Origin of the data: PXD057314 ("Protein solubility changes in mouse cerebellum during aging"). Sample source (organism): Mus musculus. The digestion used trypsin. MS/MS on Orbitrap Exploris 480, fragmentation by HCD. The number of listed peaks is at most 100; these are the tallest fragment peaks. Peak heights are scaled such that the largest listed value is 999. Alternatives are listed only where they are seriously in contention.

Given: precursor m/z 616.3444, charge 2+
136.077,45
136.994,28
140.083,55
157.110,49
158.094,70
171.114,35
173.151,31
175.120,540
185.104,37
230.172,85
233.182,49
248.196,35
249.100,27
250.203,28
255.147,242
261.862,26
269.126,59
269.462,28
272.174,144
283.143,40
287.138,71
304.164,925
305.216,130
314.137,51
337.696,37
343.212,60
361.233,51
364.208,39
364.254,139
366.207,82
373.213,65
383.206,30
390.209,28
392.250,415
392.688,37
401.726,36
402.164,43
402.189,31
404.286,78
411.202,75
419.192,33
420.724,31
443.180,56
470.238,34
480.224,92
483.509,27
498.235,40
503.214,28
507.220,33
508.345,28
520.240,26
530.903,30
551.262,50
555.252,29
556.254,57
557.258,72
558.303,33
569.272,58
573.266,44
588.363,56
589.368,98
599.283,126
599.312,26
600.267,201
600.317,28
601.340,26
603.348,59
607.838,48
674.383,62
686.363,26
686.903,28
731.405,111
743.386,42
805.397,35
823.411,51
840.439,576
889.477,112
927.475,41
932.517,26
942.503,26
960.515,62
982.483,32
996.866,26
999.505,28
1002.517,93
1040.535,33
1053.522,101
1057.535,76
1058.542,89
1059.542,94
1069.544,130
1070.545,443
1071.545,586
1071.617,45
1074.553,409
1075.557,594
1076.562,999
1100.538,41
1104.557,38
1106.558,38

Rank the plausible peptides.
[TMTpro]-SPGGAGASAPR
Probability correct: 99%

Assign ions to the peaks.
  175.120 y1
  272.174 y2
  343.212 y3
  558.303 y6
  686.363 y8
  743.386 y9
  840.439 y10
  420.724 y10^2
  392.250 b1
  603.348 b4
  674.383 b5
  731.405 b6
  889.477 b8
  960.515 b9
  157.110 y1-H2O
  158.094 y1-NH3
  255.147 y2-NH3
  823.411 y10-NH3
  942.503 b9-H2O
  364.254 a1
  932.517 a9
  283.143 PGGA internal
  287.138 AGAS internal
  411.202 PGGAGA internal
  305.216 tag ion

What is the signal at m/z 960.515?
m/z 960.515 is due to b9, that is, the first 9 residues (SPGGAGASA), charge 1+.

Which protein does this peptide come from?
Tripartite motif-containing protein 67 (Trim67, Q505D9), residues 275 to 285.